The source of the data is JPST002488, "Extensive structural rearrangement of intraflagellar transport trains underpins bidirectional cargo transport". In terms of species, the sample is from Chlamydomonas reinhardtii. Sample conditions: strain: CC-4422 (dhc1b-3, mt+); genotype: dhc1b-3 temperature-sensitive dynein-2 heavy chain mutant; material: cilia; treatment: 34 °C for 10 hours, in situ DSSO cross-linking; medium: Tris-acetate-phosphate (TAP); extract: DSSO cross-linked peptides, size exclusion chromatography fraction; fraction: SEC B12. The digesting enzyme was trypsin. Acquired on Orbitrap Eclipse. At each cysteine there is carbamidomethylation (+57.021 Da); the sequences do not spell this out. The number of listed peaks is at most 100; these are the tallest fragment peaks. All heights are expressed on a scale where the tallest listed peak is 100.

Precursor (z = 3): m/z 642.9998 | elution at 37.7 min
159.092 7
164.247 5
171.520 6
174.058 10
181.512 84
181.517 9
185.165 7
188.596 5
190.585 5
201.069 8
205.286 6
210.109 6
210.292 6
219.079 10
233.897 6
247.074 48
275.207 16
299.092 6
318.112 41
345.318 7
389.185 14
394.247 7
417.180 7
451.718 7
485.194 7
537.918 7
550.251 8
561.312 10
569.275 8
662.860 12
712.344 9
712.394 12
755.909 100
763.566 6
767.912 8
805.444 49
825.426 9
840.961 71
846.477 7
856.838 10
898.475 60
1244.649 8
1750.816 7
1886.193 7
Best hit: MDAVSVNRVWEEHVKK, probability 90%
Chemical formula: C84H135N25O25S; Monoisotopic mass: 1925.9782 Da; Mass error: -0.3 ppm; Matched intensity: 60%; Cleavages seen: 7 of 15; From protein: Flagellar associated protein (fap144, A8JG37); Precursor neutral mass: 1925.978 Da; Residues whose order the peaks leave open: N7-V14
What each peak is:
ion	m/z
y2	275.21
y10 2+	662.86
y11 2+	712.39
y12 2+	755.91
y13 2+	805.44
y14 2+	840.96
y15 2+	898.48
b2	247.07
b3	318.11
b4	417.18
a2	219.08
a4	389.19
Imm-W	159.09